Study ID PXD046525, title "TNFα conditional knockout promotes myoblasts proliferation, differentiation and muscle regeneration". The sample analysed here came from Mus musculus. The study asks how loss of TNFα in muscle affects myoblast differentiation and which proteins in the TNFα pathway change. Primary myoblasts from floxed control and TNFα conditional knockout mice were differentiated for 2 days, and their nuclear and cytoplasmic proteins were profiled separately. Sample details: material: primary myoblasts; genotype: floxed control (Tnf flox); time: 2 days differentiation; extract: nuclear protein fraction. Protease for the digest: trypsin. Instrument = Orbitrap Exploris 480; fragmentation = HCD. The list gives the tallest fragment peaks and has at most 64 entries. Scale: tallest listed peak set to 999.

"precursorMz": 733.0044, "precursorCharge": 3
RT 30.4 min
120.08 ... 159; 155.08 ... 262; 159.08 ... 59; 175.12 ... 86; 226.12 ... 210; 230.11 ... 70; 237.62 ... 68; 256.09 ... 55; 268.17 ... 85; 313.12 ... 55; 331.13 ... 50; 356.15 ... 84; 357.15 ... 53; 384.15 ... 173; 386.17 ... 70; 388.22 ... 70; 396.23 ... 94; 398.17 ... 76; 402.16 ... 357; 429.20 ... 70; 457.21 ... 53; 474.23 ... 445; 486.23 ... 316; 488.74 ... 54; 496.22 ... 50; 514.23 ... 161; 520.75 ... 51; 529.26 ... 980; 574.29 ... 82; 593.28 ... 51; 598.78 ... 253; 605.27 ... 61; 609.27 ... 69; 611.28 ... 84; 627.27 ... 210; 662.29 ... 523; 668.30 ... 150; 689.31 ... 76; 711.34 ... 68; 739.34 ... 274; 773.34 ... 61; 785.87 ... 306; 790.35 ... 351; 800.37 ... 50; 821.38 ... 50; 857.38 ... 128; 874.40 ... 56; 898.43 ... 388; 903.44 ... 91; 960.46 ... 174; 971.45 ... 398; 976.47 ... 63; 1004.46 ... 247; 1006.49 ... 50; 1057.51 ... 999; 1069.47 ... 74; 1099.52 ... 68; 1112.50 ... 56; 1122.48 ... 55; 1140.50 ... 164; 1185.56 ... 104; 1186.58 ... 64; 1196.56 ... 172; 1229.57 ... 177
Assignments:
| m/z | ion |
|---|---|
| 175.12 | y1 +R |
| 474.23 | y4 +P[Oxidation]GE |
| 237.62 | y4++ |
| 605.27 | y5 +M |
| 662.29 | y6 +G |
| 790.35 | y7 +Q |
| 903.44 | y8 +L |
| 960.46 | y9 +G |
| 1057.51 | y10 +P |
| 529.26 | y10++ |
| 1185.56 | y12 +GA |
| 785.87 | y16++ |
| 821.38 | y17++ +A |
| 898.43 | y19++ +PG |
| 331.13 | b4 |
| 402.16 | b5 +A |
| 627.27 | b8 +PGA |
| 1069.47 | b13 |
| 1140.50 | b14 +A |
| 457.21 | y4-NH3 |
| 520.75 | y10-NH3++ |
| 1004.46 | y22-NH3++ |
| 256.09 | b3-H2O |
| 313.12 | b4-H2O |
| 384.15 | b5-H2O |
| 609.27 | b8-H2O |
| 1122.48 | b14-H2O |
| 1112.50 | a14 |
| 155.08 | internal PG |
| 159.08 | internal TG |
| 226.12 | internal GAP |
| 230.11 | internal TGA |
| 268.17 | internal PGL |
| 386.17 | internal P[Oxidation]GSQ |
| 514.23 | internal P[Oxidation]GSQGA |
Rank 1: GDTGAPGAP[Oxidation]GSQGAPGLQGMP[Oxidation]GER [0.70]
Measured neutral mass: 2195.991 Da